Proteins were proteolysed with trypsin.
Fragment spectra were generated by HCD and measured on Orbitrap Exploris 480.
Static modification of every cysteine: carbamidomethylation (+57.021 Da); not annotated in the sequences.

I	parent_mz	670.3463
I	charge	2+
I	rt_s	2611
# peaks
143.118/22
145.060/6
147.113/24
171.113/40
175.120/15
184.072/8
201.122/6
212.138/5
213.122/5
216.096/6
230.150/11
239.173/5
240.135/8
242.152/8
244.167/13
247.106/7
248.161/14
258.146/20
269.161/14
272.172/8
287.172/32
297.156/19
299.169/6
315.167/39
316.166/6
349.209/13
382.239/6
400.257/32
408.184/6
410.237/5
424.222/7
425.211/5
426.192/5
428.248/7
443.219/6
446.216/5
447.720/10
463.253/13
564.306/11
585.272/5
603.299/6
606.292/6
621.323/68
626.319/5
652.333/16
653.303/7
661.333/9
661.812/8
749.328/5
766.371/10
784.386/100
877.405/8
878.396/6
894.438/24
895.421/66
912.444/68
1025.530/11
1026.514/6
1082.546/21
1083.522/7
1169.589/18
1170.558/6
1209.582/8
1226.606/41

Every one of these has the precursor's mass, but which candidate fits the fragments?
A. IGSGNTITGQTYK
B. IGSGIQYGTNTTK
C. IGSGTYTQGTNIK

IGSGIQYGTNTTK, candidate B. b and y ion matches: 8 for A, 16 for B and 8 for C.

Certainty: secure
Identified fragments: 147.113 -> y1 | 248.161 -> y2 | 349.209 -> y3 | 463.253 -> y4 | 564.306 -> y5 | 621.323 -> y6 | 784.386 -> y7 | 912.444 -> y8 | 1025.530 -> y9 | 1082.546 -> y10 | 1169.589 -> y11 | 1226.606 -> y12 | 171.113 -> b2 | 258.146 -> b3 | 315.167 -> b4 | 428.248 -> b5 | 766.371 -> y7-H2O | 894.438 -> y8-H2O | 895.421 -> y8-NH3 | 447.720 -> y8-H2O^2 | 1209.582 -> y12-NH3 | 240.135 -> b3-H2O | 297.156 -> b4-H2O | 410.237 -> b5-H2O | 143.118 -> a2 | 230.150 -> a3 | 287.172 -> a4 | 400.257 -> a5 | 145.060 -> int(GS) | 242.152 -> int(IQ)